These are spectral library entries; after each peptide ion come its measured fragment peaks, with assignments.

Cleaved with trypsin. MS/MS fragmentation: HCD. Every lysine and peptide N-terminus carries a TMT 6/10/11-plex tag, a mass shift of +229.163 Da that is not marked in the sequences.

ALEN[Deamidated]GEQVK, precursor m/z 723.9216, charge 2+
100.104 2
101.072 2 imm. Q
102.056 2 imm. E
112.051 2
136.064 2
152.058 1
155.126 2
158.137 3
159.136 2
173.152 2
174.154 3
176.161 7
186.154 6
188.161 10
215.143 1
219.149 2
229.170 2
229.187 1
230.172 100 whole tag
248.182 3
252.846 1
273.214 30 a1
284.091 2 internal EN[Deamidated]G-H2O
300.203 1
301.209 60 b1
302.101 3 internal EN[Deamidated]G
315.133 3 internal GEQ
318.216 2
331.258 1
376.279 44 y1
386.300 12 a2
413.135 2
414.295 29 b2
430.160 4 internal N[Deamidated]GEQ
466.182 1
472.366 1
475.349 16 y2
515.345 10 a3
543.339 33 b3
559.208 1
560.361 2
561.349 20
586.381 9 y3-NH3
603.409 11 y3
632.346 2
634.355 1
635.360 2
657.368 2
658.367 72 b4
700.921 1
714.918 3 p-H2O²⁺
715.398 7
715.916 3
732.453 4 y4
733.470 1
749.386 1
772.452 1 y5-NH3
789.474 61 y5
815.457 1
816.438 5 a6
844.430 9 b6
858.498 4
861.456 2
887.477 3 y6-NH3
904.502 19 y6
944.494 4 a7
972.495 10 b7
1015.542 2 y7-H2O
1033.548 8 y7
1043.566 3 a8
1071.566 6 b8
1089.577 2
1145.603 1
1146.637 5 y8
1217.669 5
1271.708 3
1272.685 3
1274.684 2
1288.707 8
1289.707 17
1294.741 1
Confidence: 0.99

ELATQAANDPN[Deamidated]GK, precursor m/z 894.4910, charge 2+
158.137 1
173.151 1
175.158 2
176.161 4
186.155 2
188.161 4
230.118 2
230.172 48 whole tag
248.182 1
276.172 1
283.142 1 internal ATQ-H2O
301.153 3 internal ATQ
331.221 17 a1
359.216 47 b1
372.183 1
376.279 9 y1
416.218 1
432.300 3
433.302 100 y2
444.306 10 a2
472.301 31 b2
487.260 2
488.254 3
491.262 2
502.325 9
515.344 5 a3
530.315 2 y3-H2O
531.301 2 y3-NH3
543.339 31 b3
548.329 17 y3
558.314 1
599.378 1
600.355 3
601.401 1
616.393 4 a4
626.376 5 b4-H2O
627.372 7 y4-H2O
643.398 1
644.386 19 b4
645.383 80 y4
661.414 6
726.436 1
728.425 2
744.451 6 a5
754.437 6 b5-H2O
760.413 2 y5
772.447 19 b5
815.490 2 a6
843.485 15 b6
874.454 2 y6
885.485 1 p-H2O²⁺
885.980 3 p-NH3²⁺
886.498 1
914.522 8 b7
945.492 4 y7
1016.526 2 y8
1028.568 4 b8
1125.582 2 b9-H2O
1126.576 4 b9-NH3
1143.596 22 b9
1245.640 1 y10
1355.677 3 b11
Confidence: 0.99